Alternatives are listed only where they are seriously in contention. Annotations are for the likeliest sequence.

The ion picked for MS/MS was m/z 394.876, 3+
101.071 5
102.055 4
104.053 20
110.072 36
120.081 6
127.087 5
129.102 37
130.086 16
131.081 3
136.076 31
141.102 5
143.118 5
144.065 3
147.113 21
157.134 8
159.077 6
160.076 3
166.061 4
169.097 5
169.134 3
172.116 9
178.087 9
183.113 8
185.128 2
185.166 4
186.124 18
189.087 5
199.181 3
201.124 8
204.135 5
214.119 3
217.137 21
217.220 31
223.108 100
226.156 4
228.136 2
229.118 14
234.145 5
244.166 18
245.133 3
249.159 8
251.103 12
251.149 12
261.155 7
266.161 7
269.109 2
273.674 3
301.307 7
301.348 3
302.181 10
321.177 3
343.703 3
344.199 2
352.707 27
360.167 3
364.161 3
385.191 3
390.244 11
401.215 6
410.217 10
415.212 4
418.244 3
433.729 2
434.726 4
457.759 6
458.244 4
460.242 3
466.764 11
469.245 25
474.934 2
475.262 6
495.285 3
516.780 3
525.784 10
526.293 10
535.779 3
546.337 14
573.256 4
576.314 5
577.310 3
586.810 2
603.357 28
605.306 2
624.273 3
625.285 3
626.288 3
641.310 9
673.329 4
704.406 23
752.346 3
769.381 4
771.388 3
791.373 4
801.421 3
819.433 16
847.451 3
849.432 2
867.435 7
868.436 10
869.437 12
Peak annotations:
mz,ion
147.11,y1
390.24,y3
546.34,y5
273.67,y5²⁺
603.36,y6
302.18,y6²⁺
704.41,y7
352.71,y7²⁺
819.43,y8
410.22,y8²⁺
466.76,y9²⁺
251.10,b2
129.10,y1-H2O
130.09,y1-NH3
343.70,y7-H2O²⁺
801.42,y8-H2O
401.22,y8-H2O²⁺
457.76,y9-H2O²⁺
458.24,y9-NH3²⁺
223.11,a2
214.12,internal GGV
136.08,Imm-Y
ID: SYLDTGGVSRK (confidence 0.99)
Modifications: none; Calculated monoisotopic mass: 1181.6041 Da; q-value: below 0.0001; Source protein: Formin-like protein 1 (Fmnl1, Q9JL26); Taxon: Mus musculus; Measured neutral mass: 1181.606 Da

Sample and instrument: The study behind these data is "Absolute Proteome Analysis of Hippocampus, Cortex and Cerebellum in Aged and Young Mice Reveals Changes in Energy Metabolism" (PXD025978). Sampled organism(s): Mus musculus. Conditions of this sample: strain: C57BL/10J; extract: SDS lysate, MED FASP LysC and trypsin digest. The proteins had been digested by trypsin. Peptides were fragmented with HCD and the spectra were recorded on Q Exactive HF.